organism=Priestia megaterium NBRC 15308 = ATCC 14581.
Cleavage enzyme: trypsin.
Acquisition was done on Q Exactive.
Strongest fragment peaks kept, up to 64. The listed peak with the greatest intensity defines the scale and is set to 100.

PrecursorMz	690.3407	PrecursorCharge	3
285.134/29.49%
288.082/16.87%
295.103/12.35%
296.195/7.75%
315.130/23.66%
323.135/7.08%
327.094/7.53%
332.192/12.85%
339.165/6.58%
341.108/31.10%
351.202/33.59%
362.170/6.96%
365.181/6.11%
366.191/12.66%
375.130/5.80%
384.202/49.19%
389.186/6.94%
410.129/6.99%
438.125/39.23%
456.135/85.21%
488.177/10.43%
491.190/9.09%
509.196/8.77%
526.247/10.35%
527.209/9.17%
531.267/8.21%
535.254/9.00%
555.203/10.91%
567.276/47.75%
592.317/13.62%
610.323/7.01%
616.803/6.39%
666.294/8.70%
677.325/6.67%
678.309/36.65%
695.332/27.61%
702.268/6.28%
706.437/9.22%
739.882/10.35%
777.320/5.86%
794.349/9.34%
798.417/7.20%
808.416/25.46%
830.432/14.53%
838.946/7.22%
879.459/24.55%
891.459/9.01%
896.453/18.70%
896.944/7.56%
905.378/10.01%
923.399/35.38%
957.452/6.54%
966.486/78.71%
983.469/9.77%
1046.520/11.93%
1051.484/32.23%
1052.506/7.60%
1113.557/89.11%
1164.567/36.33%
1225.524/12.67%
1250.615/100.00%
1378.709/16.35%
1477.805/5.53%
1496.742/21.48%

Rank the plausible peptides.
* NYDQAVTIIKEQMQEMK [almost certain, 99%]

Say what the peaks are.
375.13: b3-H2O, 389.19: y3-H2O, 526.25: y8(2+), 535.25: y4, 666.29: y5, 777.32: y6-NH3, 794.35: y6, 830.43: y14-NH3(2+), 838.95: y14(2+), 896.45: y15(2+), 905.38: y7-H2O, 923.40: y7, 1051.48: y8, 1164.57: y9, 1378.71: y11, 1477.81: y12
Another precursor seems to contribute: EGGDDVFVHFSAIQSEGFK, charge 3, m/z 690.33; its peaks: 351.20: y3, 567.28: y5, 695.33: y6, 808.42: y7, 879.46: y8, 966.49: y9, 1113.56: y10, 1250.62: y11